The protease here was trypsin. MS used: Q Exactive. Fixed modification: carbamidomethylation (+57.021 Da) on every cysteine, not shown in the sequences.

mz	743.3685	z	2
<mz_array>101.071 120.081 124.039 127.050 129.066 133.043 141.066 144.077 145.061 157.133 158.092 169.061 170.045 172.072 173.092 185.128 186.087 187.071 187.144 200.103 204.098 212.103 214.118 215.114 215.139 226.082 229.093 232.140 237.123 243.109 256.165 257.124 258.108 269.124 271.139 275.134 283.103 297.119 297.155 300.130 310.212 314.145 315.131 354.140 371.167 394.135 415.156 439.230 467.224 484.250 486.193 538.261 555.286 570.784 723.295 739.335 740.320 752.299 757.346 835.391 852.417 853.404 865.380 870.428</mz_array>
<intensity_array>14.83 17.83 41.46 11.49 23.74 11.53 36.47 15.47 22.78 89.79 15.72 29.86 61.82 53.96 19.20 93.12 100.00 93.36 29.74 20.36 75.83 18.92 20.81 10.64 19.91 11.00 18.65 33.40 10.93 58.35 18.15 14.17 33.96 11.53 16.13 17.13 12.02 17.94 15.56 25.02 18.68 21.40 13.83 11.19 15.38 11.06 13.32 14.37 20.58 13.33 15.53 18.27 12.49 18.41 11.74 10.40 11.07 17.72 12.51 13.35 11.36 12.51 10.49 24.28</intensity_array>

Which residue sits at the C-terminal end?
Alanine [A].

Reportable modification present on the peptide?
None.

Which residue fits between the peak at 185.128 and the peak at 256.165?
Between the peaks lies a gap of 71.037, matching alanine (A), for which the residue mass is 71.037.

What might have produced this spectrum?
ALANNADSLVNGAANA (99%)

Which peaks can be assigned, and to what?
157.133 → a_2+
185.128 → b_2+
186.087 → y_2-H2O+
187.071 → y_2-NH3+
200.103 → int GAA
204.098 → y_2+
243.109 → int NGA
256.165 → b_3+
257.124 → y_3-H2O+
258.108 → y_3-NH3+
271.139 → int VNG
275.134 → y_3+
300.130 → int ANN
314.145 → int NGAA
371.167 → int ANNA
415.156 → int NNAD
467.224 → b_5-NH3+
484.250 → b_5+
538.261 → b_6-NH3+
555.286 → b_6+
739.335 → b_8-H2O+
740.320 → b_8-NH3+
757.346 → b_8+
852.417 → b_9-H2O+
853.404 → b_9-NH3+
870.428 → b_9+

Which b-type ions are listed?
b2, b3, b5, b6, b8 and b9.

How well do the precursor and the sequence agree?
Calculated m/z: 743.3682; error: +0.3 ppm.

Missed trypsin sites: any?
Missed sites: 0.